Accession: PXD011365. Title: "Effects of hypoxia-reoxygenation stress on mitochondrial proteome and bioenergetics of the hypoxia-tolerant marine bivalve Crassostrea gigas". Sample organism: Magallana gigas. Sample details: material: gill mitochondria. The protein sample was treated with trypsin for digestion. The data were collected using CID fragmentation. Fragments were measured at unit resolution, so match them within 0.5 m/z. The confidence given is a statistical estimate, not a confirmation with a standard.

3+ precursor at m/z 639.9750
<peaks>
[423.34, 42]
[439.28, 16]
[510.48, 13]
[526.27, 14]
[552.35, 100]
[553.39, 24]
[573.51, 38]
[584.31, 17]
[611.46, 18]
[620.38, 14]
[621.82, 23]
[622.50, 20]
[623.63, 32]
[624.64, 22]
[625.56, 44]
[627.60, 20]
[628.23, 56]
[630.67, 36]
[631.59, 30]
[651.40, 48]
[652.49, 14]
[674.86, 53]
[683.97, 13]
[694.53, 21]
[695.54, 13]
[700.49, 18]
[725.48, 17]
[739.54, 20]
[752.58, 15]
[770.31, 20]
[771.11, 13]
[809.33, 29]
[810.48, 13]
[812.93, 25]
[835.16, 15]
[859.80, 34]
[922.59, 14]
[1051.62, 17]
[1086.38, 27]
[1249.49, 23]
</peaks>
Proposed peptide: EAPLKN[+0.9840]GMFDYVEFTR
ID confidence: about even
Also possible: none close
Measured neutral mass: 1916.903 Da
Explained peaks: 423.34: y_3; 552.35: y_4; 651.40: y_5; 859.80: y_14 2+; 573.51: y_14 3+; 683.97: b_12 2+; 625.56: b_11-H2O 2+; 674.86: b_12-H2O 2+; 739.54: b_13-H2O 2+; 812.93: b_14-H2O 2+; 553.39: y_4 isotope; 652.49: y_5 isotope